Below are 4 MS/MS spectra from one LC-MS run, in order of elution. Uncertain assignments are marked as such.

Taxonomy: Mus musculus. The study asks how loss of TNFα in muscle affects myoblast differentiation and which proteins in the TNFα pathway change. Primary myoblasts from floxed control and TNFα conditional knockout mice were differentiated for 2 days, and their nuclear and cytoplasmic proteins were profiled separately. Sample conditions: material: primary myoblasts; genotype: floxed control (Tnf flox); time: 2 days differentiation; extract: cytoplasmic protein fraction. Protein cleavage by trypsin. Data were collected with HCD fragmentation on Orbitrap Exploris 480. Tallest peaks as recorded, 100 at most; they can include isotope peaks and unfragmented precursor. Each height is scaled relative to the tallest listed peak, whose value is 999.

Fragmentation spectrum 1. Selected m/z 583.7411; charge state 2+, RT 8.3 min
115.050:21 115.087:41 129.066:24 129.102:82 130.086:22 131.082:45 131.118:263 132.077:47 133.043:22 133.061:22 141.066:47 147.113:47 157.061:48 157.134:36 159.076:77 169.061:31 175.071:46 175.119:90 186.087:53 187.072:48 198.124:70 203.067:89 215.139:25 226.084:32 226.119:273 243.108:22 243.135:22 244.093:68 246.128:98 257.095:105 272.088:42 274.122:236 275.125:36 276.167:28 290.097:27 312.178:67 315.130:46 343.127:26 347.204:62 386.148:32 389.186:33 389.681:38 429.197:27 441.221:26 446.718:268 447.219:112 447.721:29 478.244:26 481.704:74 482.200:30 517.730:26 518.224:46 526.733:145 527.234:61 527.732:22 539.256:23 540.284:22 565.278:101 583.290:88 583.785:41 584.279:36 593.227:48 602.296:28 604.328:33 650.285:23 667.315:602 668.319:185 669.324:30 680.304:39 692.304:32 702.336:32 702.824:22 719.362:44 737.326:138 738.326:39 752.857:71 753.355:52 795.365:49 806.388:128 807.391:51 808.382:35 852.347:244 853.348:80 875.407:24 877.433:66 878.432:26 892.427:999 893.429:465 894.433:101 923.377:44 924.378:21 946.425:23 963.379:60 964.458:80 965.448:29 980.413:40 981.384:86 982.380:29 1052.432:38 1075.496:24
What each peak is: {"175.12": "y1 +R", "276.17": "y2 +T", "347.20": "y3 +A", "478.24": "y4 +M", "565.28": "y5 +S", "680.30": "y6 +D", "737.33": "y7 +G", "852.35": "y8 +D", "980.41": "y9 +Q", "187.07": "b2 +AD", "315.13": "b3 +Q", "963.38": "y9-NH3", "481.70": "y9-H2O^2", "482.20": "y9-NH3^2", "169.06": "b2-H2O", "159.08": "a2", "738.33": "y7 isotope", "853.35": "y8 isotope"}
Leading candidate: ADQDGDSMATR
Est. probability: 0.99
Competing matches: none found
Mods: none; Order taken from the database: A1-D2

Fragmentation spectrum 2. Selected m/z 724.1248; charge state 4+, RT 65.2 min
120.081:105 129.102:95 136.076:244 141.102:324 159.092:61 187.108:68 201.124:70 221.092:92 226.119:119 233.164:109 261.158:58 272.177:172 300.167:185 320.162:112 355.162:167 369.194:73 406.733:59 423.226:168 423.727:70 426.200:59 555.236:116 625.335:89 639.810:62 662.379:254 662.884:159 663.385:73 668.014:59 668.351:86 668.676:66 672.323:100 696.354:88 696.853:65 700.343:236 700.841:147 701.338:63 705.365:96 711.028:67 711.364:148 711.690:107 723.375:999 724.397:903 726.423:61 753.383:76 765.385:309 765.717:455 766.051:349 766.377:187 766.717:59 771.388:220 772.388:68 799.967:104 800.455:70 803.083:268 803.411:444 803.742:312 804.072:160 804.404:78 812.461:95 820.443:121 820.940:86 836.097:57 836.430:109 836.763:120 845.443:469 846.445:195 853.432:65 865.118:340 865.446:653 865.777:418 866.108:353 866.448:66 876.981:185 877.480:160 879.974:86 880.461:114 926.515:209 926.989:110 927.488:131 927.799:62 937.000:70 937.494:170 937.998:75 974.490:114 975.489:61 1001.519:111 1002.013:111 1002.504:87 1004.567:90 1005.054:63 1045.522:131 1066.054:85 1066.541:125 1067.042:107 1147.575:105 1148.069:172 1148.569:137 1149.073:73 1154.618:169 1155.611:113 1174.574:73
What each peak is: {"662.38": "y12^2", "726.42": "y13^2 +K", "799.97": "y14^2 +F", "879.97": "y15^2 +C(+57.02)", "937.49": "y16^2 +N(+0.98)", "625.34": "y16^3", "668.35": "y17^3 +E", "1066.54": "y18^2 +E", "711.36": "y18^3", "1148.07": "y19^2 +Y", "803.41": "y20^3 +I", "836.43": "y21^3 +V", "865.45": "y22^3 +S", "300.17": "b2 +IW", "1147.58": "b18^2", "765.39": "b18^3", "369.19": "b3-H2O", "272.18": "a2", "120.08": "imm F", "136.08": "imm Y", "159.09": "imm W", "662.88": "y12^2 isotope", "663.39": "y12^2 2nd isotope", "765.72": "b18^3 isotope", "766.05": "b18^3 2nd isotope", "803.74": "y20^3 isotope", "804.07": "y20^3 2nd isotope", "804.40": "y20^3 3rd isotope", "836.76": "y21^3 isotope", "865.78": "y22^3 isotope", "866.11": "y22^3 2nd isotope", "866.45": "y22^3 3rd isotope", "938.00": "y16^2 isotope", "1067.04": "y18^2 isotope", "1148.57": "y19^2 isotope", "1149.07": "y19^2 2nd isotope"}
Leading candidate: IWSVIYEEN(+0.98)C(+57.02)FKPQTIQRPLASGR
Est. probability: 0.50
Competing matches: IWSVIYEENC(+57.02)FKPQTIQRPLASGR isolated at M+1 - 0.40

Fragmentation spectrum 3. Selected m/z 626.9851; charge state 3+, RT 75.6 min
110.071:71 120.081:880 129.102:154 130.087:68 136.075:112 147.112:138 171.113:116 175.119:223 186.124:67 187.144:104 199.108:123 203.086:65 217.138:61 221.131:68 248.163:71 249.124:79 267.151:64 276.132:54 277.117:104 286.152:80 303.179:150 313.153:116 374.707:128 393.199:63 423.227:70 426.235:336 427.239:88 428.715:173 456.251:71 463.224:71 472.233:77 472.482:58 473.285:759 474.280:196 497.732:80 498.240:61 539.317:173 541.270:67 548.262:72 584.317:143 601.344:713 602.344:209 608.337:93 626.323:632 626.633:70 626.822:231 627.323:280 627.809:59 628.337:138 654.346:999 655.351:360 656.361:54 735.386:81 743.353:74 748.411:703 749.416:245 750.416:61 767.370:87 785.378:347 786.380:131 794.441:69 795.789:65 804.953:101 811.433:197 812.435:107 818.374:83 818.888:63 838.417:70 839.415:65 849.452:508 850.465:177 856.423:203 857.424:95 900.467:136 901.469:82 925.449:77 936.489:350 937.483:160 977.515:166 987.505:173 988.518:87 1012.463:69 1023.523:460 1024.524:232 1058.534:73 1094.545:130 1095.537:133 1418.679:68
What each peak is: {"175.12": "y1 +R", "303.18": "y2 +Q", "473.29": "y4 +GI", "601.34": "y5 +Q", "748.41": "y6 +F", "374.71": "y6^2", "849.45": "y7 +T", "936.49": "y8 +S", "1023.52": "y9 +S", "1094.55": "y10 +A", "199.11": "b2 +PT", "313.15": "b4 +GG", "426.24": "b5 +I", "539.32": "b6 +I", "654.35": "b7 +D", "785.38": "b8 +M", "856.42": "b9 +A", "286.15": "y2-NH3", "456.25": "y4-NH3", "584.32": "y5-NH3", "767.37": "b8-H2O", "838.42": "b9-H2O", "925.45": "b10-H2O", "1012.46": "b11-H2O", "171.11": "a2", "203.09": "internal MA", "221.13": "internal TF-CO", "249.12": "internal TF", "120.08": "imm F", "427.24": "b5 isotope", "602.34": "y5 isotope", "655.35": "b7 isotope", "749.42": "y6 isotope", "750.42": "y6 2nd isotope", "786.38": "b8 isotope", "839.42": "b9-H2O isotope", "857.42": "b9 isotope", "1024.52": "y9 isotope"}
Leading candidate: PTGGIIDMASSTFQGIQR
Est. probability: 0.99
Competing matches: none found
Mods: none; Order taken from the database: P1-T2, G15-I16

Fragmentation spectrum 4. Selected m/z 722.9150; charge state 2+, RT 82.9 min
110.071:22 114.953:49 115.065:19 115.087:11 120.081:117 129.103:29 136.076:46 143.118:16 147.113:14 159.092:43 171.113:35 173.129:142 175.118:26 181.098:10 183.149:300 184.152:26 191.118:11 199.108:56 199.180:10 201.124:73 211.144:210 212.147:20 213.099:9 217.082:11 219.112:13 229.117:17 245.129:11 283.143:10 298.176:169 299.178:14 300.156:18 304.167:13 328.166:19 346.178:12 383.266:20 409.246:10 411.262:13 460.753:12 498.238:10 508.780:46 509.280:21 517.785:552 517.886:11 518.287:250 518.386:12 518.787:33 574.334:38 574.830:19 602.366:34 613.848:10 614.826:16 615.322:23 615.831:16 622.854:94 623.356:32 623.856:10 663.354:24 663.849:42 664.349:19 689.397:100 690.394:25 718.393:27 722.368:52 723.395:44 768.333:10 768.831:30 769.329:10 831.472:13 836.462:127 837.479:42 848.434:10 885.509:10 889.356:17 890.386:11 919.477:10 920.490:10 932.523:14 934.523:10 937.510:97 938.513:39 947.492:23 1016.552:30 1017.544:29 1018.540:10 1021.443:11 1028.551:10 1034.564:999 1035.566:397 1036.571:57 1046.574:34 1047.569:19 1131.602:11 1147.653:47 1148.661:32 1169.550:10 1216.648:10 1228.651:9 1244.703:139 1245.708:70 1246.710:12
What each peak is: {"175.12": "y1 +R", "602.37": "y5", "689.40": "y6 +S", "836.46": "y7 +F", "937.51": "y8 +T", "1034.56": "y9 +P", "517.79": "y9^2", "1147.65": "y10 +L", "574.33": "y10^2", "1244.70": "y11 +P", "622.85": "y11^2", "201.12": "b2 +SL", "298.18": "b3 +P", "411.26": "b4 +L", "460.75": "y8-NH3^2", "1016.55": "y9-H2O", "508.78": "y9-H2O^2", "613.85": "y11-H2O^2", "173.13": "a2", "383.27": "a4", "171.11": "internal PT-CO", "181.10": "internal PT-H2O", "183.15": "internal LP-CO", "199.11": "internal PT", "211.14": "internal LP", "328.17": "internal PTF-H2O", "346.18": "internal PTF", "409.25": "internal PLPT", "120.08": "imm F", "184.15": "internal LP-CO isotope", "212.15": "internal LP isotope", "299.18": "b3 isotope", "509.28": "y9-H2O^2 isotope", "518.29": "y9^2 isotope", "518.79": "y9^2 2nd isotope", "574.83": "y10^2 isotope", "623.36": "y11^2 isotope", "623.86": "y11^2 2nd isotope", "938.51": "y8 isotope", "1035.57": "y9 isotope", "1036.57": "y9 2nd isotope", "1148.66": "y10 isotope", "1245.71": "y11 isotope", "1246.71": "y11 2nd isotope"}
Leading candidate: SLPLPTFSSLNLR
Est. probability: 0.99
Competing matches: none found
Mods: none; Order taken from the database: S1-L2, S9-L12